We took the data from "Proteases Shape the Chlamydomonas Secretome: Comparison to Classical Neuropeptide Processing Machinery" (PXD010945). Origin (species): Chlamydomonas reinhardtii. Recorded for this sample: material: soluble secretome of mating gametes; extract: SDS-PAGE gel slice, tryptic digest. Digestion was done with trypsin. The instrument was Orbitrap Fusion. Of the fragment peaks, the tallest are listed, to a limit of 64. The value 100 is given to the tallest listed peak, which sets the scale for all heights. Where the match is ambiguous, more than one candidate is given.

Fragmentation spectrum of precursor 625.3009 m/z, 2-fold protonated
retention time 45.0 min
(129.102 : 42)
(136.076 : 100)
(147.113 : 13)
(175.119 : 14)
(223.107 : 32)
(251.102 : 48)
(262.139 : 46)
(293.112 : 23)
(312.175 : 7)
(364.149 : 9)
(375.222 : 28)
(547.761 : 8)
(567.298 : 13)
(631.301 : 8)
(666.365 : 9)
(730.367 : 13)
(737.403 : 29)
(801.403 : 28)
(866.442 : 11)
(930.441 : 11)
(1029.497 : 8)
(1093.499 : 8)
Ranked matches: {"GVYEAVM[Oxidation]TAHR": "confident, 99%"}
Formula: C53H84N16O17S
Precursor error: -3.9 ppm
Matched intensity: 64%
Bonds covered: 7 of 10
Organism: Chlamydomonas reinhardtii
Interpreted peaks: 129.102 [a2]; 136.076 [imm. Y]; 175.119 [y1]; 293.112 [int. YE]; 312.175 [y2]; 364.149 [int. YEA]; 567.298 [y5-64]; 631.301 [y5]; 666.365 [y6-64]; 730.367 [y6]; 737.403 [y7-64]; 801.403 [y7]; 866.442 [y8-64]; 930.441 [y8]; 1093.499 [y9]